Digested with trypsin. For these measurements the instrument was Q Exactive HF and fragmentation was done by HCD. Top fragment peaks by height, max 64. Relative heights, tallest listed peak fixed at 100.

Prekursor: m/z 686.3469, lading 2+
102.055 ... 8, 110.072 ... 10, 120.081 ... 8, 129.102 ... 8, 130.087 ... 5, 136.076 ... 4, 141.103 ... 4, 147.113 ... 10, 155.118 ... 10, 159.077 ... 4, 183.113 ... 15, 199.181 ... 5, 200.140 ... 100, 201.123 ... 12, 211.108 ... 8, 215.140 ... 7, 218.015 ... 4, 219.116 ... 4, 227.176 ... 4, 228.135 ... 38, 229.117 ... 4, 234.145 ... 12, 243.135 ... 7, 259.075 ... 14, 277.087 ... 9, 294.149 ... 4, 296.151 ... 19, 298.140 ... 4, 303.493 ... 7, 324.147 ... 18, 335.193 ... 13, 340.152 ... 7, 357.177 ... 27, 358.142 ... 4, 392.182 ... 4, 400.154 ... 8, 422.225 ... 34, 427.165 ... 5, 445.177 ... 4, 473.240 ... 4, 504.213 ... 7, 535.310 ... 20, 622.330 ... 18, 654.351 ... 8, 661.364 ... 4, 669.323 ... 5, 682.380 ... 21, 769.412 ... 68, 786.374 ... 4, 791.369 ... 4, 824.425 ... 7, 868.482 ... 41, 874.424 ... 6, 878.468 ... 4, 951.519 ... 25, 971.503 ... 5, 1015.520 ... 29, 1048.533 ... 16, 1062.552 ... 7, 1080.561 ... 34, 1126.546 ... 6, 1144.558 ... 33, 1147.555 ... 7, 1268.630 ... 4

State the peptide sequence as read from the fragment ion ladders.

Precursor at m/z 686.3469 and 2+, hence neutral mass 1370.679 Da.

y series, C-terminal end first, starting from the mass of water plus a proton (19.018):
y1 147.113: +128.095 = K
y2 234.145: +87.032 = S
y3 335.193: +101.048 = T
y4 422.225: +87.032 = S
y5 535.310: +113.085 = L/I
y6 682.380: +147.070 = F
y7 769.412: +87.032 = S
y8 868.482: +99.070 = V
y9 1015.520: +147.038 = M(+15.99)
y10 1144.558: +129.038 = E
Interval from the last y ion to the full peptide (MH+): 227.13 = a gap that fits A + R, or L/I + N, or Q + V (order open)

Stepping through the b ions from the N-terminus, beginning from a proton (1.007):
b2 228.135: +227.128 = a gap that fits A + R, or L/I + N, or Q + V (order open)
b3 357.177: +129.042 = E
b4 504.213: +147.036 = M(+15.99)

Together the steps give [gap 227.128]EM(+15.99)VSFLSTSK, with each open stretch written as its mass. Leu and Ile weigh the same, so both are written L.

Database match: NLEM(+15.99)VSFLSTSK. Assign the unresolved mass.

The gap of 227.128 is NL, calculated 227.127.
Calculated mass 1370.675 Da; observed 1370.679 Da.

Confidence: confident
Peak annotations:
102.055 → E immonium
120.081 → F immonium
129.102 → y1-H2O
130.087 → y1-NH3
147.113 → y1
183.113 → int. LS-H2O
200.140 → a2
201.123 → int. LS
211.108 → b2-NH3
215.140 → int. LE-CO
228.135 → b2
234.145 → y2
243.135 → int. LE
259.075 → int. EM(+15.99)-H2O
277.087 → int. EM(+15.99)
335.193 → y3
340.152 → b3-NH3
357.177 → b3
422.225 → y4
504.213 → b4
535.310 → y5
654.351 → parent-CH4SO++
682.380 → y6
769.412 → y7
868.482 → y8
951.519 → y9-CH4SO
1015.520 → y9
1080.561 → y10-CH4SO
1126.546 → y10-H2O
1144.558 → y10